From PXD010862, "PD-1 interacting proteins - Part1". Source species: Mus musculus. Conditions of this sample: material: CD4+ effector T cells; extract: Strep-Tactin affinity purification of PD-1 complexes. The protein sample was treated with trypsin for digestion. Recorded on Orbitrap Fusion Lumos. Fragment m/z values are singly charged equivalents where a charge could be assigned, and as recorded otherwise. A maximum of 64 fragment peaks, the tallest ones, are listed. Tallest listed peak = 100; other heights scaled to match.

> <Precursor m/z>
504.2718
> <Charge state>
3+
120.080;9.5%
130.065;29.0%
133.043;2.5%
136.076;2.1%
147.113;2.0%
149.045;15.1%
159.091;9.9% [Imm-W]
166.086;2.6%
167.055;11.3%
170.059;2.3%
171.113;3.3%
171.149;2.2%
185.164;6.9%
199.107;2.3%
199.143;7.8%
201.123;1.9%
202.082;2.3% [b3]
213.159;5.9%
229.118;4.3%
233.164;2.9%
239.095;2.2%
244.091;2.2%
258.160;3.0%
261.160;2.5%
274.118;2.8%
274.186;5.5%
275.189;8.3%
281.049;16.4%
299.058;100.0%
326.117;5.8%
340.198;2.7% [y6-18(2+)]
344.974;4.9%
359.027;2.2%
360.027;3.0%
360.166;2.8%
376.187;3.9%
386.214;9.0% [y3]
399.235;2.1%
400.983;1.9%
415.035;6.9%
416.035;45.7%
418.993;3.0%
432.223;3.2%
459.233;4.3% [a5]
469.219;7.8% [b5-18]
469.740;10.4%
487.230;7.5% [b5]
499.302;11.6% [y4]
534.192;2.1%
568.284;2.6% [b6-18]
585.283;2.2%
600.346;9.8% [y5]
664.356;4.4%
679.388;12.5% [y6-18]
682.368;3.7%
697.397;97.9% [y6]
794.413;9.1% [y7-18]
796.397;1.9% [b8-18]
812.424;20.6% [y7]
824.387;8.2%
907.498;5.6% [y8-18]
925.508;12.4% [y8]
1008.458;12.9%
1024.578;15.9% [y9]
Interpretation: GGSWVVIDPTINPR (almost certain)
Molecular formula: C68H107N19O20
Calculated monoisotopic mass: 1509.7940 Da
Error: -0.3 ppm
Intensity explained: 39%
Backbone bonds with an ion: 8 of 13
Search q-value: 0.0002
Protein match: Acetyl-CoA carboxylase 1 (Acaca, Q5SWU9)
Position in protein: 2089-2102
Protein's organism: Mus musculus
Stretches of unproven order: G1-S3, W4-V5, N12-R14